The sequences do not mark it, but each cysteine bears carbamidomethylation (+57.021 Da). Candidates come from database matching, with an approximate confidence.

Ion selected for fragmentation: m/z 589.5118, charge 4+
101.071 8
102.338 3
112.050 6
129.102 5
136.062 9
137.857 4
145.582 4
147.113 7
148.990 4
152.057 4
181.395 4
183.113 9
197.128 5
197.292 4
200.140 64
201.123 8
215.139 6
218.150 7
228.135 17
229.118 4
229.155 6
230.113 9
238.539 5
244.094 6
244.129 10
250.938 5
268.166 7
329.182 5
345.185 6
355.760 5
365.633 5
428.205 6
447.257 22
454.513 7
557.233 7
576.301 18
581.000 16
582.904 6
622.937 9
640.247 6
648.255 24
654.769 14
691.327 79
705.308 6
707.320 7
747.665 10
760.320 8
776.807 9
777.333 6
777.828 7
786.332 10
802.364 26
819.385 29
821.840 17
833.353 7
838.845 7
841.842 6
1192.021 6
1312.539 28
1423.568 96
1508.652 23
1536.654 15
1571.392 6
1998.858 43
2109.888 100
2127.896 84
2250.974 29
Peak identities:
- 2109.888: y18-18
- 1423.568: b12
- 2127.896: y18
- 691.327: y6
- 200.140: a2
- 1998.858: y17
- 819.385: y7
- 802.364: y7-17
- 1508.652: a13
- 447.257: y4
- 576.301: y5
- 228.135: b2
- 821.840: y14^2
- 1536.654: b13
- 786.332: y13^2
- 230.113: TQ internal
- 101.071: imm(Q)
- 201.123: y2-17
- 777.828: y13-18^2 iso1
- 218.150: y2
- 147.113: y1
- 244.094: DQ internal
- 777.333: y13-18^2
- 129.102: y1-18
- 329.182: a3
Likeliest peptide: NLEDQLAETQDQLQDETQAK with a calcium ion in place of two protons (+37.947 Da) (unlocalised)
ID confidence: probable
Source protein: Uncharacterized protein (A0A913XA20); Protein's organism: Exaiptasia diaphana

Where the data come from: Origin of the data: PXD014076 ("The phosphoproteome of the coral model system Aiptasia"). Sample: Exaiptasia diaphana. Sample details: material: whole anemones; extract: TiO2 phosphopeptide enrichment after high pH fractionation. Protease for the digest: trypsin. These are deconvoluted peaks, so an ion of higher charge, the precursor included, can appear at its 1+ m/z.